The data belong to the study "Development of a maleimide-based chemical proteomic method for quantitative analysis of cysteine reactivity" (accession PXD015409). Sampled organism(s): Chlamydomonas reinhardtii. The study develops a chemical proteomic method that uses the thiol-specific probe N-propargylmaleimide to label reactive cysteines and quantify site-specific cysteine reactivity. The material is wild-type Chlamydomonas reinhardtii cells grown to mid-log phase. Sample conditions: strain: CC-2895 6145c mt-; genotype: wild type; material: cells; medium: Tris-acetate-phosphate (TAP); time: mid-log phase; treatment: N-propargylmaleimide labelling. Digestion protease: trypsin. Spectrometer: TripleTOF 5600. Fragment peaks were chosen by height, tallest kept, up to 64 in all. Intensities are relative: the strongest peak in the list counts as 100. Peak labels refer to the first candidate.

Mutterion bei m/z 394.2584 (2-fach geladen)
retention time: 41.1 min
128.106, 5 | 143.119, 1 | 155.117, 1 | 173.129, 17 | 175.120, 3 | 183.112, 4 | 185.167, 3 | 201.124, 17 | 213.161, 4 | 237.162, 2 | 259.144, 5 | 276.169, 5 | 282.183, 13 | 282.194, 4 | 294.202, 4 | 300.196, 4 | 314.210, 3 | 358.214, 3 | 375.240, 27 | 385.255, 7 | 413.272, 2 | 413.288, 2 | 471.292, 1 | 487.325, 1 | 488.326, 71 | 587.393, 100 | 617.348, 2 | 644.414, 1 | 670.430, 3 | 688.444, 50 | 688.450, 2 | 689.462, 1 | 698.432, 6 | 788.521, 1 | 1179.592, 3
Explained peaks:
175.120 y1
276.169 y2
375.240 y3
488.326 y4
587.393 y5
294.202 y5++
688.444 y6
201.124 b2
300.196 b3
413.288 b4
259.144 y2-NH3
358.214 y3-NH3
471.292 y4-NH3
670.430 y6-H2O
183.112 b2-H2O
282.183 b3-H2O
173.129 a2
385.255 prec-H2O++
185.167 internal VL-CO
213.161 internal VL
314.210 internal TVL
Best match: VTVLVTR
Conf.: 0.99
Modifications: none
Elemental formula: C35H66N10O10
Monoisotopic mass: 786.4963 Da
Error: +7.5 ppm
Matched intensity: 91%
Backbone bonds with an ion: 6 of 6
Neutral mass: 786.502 Da
Stretches of unproven order: none